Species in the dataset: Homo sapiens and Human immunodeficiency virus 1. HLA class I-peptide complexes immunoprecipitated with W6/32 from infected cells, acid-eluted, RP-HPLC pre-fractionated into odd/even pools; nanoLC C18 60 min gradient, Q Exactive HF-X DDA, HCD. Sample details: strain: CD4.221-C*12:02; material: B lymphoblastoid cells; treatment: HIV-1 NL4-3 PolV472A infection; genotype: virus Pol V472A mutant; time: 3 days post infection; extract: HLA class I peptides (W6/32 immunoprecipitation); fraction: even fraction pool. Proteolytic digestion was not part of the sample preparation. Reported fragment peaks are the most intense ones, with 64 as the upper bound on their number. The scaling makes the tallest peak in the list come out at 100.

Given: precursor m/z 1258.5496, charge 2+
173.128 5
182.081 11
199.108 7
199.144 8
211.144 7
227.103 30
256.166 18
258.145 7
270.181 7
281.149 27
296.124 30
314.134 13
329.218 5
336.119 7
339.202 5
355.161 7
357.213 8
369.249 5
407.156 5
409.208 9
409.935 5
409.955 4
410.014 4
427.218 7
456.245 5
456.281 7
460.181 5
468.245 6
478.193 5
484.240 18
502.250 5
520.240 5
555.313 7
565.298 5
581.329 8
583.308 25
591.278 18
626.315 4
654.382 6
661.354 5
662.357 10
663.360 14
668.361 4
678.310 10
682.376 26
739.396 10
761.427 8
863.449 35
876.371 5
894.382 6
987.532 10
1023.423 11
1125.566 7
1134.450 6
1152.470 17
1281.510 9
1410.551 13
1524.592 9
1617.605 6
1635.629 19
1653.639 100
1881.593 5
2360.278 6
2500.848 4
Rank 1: AAYGDLSSEEEEENEPESLGVVY [very high]
Precursor mass error: +3.4 ppm | Matched intensity: 69% | Bond coverage: 12 of 22 | Protein: E3 ubiquitin-protein ligase RNF113A (RNF113A, O15541) | Position in protein: 78-100 | Species: Homo sapiens | Measured neutral mass: 2515.085 Da | Residues the ladder does not order: A1-D5, S8-E9, P16-V21
Fragment matches: 182.081 is y1 | 281.149 is y2 | 863.449 is y8 | 478.193 is b5 | 591.278 is b6 | 678.310 is b7 | 894.382 is b9 | 1023.423 is b10 | 1152.470 is b11 | 1281.510 is b12 | 1410.551 is b13 | 1524.592 is b14 | 1653.639 is b15 | 460.181 is b5-H2O | 876.371 is b9-H2O | 1134.450 is b11-H2O | 1635.629 is b15-H2O | 199.108 is internal EP-CO | 199.144 is internal VV | 227.103 is internal EP | 256.166 is internal GVV | 258.145 is internal SLG | 270.181 is internal LGV | 296.124 is internal PES-H2O | 314.134 is internal PES | 336.119 is internal YGD | 357.213 is internal SLGV | 369.249 is internal LGVV | 407.156 is internal AYGD | 427.218 is internal PESL | 484.240 is internal PESLG | 583.308 is internal PESLGV